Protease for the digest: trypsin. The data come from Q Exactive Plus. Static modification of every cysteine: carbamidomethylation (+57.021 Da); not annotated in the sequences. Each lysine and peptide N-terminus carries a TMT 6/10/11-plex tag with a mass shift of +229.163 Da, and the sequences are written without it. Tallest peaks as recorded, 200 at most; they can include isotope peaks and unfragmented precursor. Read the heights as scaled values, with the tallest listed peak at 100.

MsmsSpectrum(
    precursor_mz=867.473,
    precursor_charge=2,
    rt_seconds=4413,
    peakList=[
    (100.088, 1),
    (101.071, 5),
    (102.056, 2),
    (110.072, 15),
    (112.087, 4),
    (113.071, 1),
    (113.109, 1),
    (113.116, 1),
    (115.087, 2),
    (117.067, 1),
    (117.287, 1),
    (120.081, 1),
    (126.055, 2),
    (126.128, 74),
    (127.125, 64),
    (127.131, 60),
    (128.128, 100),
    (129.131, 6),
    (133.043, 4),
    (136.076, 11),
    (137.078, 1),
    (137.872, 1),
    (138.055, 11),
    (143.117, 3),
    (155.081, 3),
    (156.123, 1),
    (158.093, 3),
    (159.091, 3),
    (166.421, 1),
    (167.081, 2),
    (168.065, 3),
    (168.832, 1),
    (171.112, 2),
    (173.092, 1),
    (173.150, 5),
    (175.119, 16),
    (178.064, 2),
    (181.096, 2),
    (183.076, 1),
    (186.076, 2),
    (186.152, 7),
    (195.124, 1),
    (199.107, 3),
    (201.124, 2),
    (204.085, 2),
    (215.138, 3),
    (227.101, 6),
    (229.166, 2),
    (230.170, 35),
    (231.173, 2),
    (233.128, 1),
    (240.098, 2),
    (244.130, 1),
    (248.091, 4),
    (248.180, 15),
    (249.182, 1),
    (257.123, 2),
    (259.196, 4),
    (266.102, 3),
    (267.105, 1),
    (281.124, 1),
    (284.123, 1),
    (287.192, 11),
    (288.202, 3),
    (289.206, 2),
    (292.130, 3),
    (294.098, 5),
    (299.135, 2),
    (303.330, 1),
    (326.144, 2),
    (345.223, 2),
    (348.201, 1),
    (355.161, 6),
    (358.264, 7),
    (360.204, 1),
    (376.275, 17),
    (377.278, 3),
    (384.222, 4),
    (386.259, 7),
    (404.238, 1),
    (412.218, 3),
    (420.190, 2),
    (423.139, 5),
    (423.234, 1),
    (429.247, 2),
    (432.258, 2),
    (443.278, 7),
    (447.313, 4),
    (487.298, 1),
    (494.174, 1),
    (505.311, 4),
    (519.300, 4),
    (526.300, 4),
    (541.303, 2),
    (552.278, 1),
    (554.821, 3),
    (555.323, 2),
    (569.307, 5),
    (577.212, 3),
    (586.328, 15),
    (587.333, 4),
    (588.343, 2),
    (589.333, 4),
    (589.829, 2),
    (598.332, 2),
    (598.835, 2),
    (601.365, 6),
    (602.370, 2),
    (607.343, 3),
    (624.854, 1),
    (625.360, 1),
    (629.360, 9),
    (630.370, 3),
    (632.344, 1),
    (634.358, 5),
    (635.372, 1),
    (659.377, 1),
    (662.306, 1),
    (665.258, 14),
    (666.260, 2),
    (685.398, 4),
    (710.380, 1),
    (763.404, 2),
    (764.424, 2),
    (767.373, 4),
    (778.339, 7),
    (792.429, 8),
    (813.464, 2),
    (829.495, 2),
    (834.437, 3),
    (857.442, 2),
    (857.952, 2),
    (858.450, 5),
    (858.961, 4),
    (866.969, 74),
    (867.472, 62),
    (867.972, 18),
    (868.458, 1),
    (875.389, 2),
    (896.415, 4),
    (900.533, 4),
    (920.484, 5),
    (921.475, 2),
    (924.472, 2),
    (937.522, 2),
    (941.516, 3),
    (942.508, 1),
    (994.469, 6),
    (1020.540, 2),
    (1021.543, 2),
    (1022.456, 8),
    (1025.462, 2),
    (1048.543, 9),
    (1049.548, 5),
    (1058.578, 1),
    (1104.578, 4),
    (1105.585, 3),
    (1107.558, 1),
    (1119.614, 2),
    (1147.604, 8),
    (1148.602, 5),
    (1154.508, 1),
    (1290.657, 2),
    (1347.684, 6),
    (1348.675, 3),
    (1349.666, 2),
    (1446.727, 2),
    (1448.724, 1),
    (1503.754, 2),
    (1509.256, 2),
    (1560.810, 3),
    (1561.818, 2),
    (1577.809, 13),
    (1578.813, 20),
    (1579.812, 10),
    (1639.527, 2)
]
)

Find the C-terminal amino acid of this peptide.
That is arginine (R).

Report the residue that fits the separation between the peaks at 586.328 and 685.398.
The residue mass of valine (V) is 99.068, which matches the gap of 99.070.

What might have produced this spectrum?
VDWYQQVPGSGLR (confidence 0.90)

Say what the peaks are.
101.071 Q immonium, 112.087 R-NH3 immonium, 126.128 reporter, 127.125 reporter, 127.131 reporter, 128.128 reporter, 129.131 reporter, 136.076 Y immonium, 137.078 Y immonium M+1, 158.093 y_1-NH3, 159.091 W immonium, 175.119 y_1, 230.170 cleaved tag, 231.173 cleaved tag M+1, 288.202 y_2, 289.206 y_2 M+1, 345.223 y_3, 432.258 y_4, 569.307 y_6-NH3, 586.328 y_6, 587.333 y_6 M+1, 685.398 y_7, 813.464 y_8, 858.450 prec-H2O 2+, 921.475 b_5, 941.516 y_9, 1104.578 y_10, 1105.585 y_10 M+1, 1290.657 y_11, 1446.727 b_11